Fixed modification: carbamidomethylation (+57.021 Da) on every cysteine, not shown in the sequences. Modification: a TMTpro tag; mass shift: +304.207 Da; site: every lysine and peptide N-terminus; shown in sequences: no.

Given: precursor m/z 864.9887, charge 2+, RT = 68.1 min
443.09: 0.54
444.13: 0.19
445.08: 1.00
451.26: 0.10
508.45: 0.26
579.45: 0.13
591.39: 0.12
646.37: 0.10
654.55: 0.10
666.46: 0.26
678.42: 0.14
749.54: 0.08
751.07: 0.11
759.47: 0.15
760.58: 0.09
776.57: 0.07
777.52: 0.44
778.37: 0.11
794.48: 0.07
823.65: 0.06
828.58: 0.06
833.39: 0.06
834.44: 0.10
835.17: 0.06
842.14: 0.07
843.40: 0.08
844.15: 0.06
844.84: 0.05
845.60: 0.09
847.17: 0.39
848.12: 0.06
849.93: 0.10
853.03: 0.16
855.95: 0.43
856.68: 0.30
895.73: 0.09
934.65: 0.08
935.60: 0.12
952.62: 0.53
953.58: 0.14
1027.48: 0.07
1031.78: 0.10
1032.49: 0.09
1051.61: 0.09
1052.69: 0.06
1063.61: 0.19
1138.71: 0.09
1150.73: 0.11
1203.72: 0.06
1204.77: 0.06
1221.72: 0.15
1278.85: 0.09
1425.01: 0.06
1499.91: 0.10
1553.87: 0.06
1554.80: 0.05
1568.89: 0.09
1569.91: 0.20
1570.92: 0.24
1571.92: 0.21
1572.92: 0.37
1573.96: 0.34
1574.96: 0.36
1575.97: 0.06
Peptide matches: {"GTQSVGTQSAGK": "99%"}
PTMs: only the fixed ones
Calculated monoisotopic mass: 1727.9663 Da
Explained intensity: 41%
Cleavages seen: 9 of 11
Termini: one end was not made by the enzyme
Identified fragments: y1 451.26; y2 508.45; y3 579.45; y4 666.46; y5 794.48; y6 895.73; y7 952.62; y8 1051.61; y9 1138.71; b3 591.39; b4 678.42; b5 777.52; b6 834.44; b7 935.60; b8 1063.61; b9 1150.73; b10 1221.72; b11 1278.85; y5-18 776.57; y7-18 934.65; b5-18 759.47; b10-18 1203.72; a5 749.54; precursor-18^2 855.95; b5+i 778.37; y7+i 953.58; y8+i 1052.69

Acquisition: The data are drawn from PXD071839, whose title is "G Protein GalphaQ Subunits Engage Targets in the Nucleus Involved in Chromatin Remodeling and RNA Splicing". Source organism: Homo sapiens. Conditions of this sample: strain: HEK293A; material: cells; extract: streptavidin pulldown of biotinylated proteins; multiplexed conditions: Galphaq(Q209L)-TurboID, Galphaq(wild type)-TurboID, TurboID-CaaX control. Digestion: trypsin. Data were collected with CID fragmentation on Orbitrap Fusion. Fragments were measured at unit resolution, so match them within 0.5 m/z.